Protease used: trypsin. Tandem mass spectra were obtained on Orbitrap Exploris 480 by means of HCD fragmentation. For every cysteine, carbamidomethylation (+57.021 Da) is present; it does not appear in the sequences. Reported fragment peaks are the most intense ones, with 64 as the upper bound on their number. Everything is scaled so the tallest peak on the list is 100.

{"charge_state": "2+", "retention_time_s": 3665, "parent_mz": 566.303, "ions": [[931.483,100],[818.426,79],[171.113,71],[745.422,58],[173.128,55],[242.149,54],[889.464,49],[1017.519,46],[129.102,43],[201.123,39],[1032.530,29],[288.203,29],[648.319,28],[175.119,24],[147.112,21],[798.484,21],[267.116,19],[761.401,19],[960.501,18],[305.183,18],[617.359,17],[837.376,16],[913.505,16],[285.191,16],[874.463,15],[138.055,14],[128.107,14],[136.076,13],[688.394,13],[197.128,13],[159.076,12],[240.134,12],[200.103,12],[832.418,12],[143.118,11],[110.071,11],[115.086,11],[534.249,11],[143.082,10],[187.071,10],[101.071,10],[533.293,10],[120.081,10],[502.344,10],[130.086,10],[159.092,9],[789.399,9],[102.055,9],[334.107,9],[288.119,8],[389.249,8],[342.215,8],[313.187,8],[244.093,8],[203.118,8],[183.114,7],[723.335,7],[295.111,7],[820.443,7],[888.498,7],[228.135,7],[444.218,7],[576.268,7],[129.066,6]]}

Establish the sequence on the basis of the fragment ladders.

The precursor ion at m/z 566.303 carries charge 2+, so its neutral mass is 1130.591 Da.

Reading the y ions from the C-terminus, with water plus a proton (19.018) as the start:
y1 175.119: +156.101 = R
y2 288.203: +113.084 = L/I
y3 389.249: +101.046 = T
y5 617.359: +228.110 = a gap that may be D + L/I, or E + V, or M + P (this step gives no order)
y6 688.394: +71.035 = A
y7 745.422: +57.028 = G
y8 874.463: +129.041 = E
y9 931.483: +57.020 = G
y10 1032.530: +101.047 = T
From the end of the y ladder to the whole peptide (MH+): 99.07 = V

These steps get as far as VTGEGA[228.110]TLR, leaving the gaps open. Read L as L or I.

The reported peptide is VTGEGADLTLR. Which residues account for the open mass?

228.110: DL, 228.111 by calculation
Total: 1130.593 Da calculated, 1130.591 Da from the precursor.

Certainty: 0.99
Matched peaks:
  102.055 Imm-E
  173.128 a2
  175.119 y1
  183.114 b2-H2O
  201.123 b2
  240.134 b3-H2O
  244.093 internal-GEG
  288.119 internal-TGE
  288.203 y2
  389.249 y3
  617.359 y5
  688.394 y6
  745.422 y7
  874.463 y8
  931.483 y9
  1032.530 y10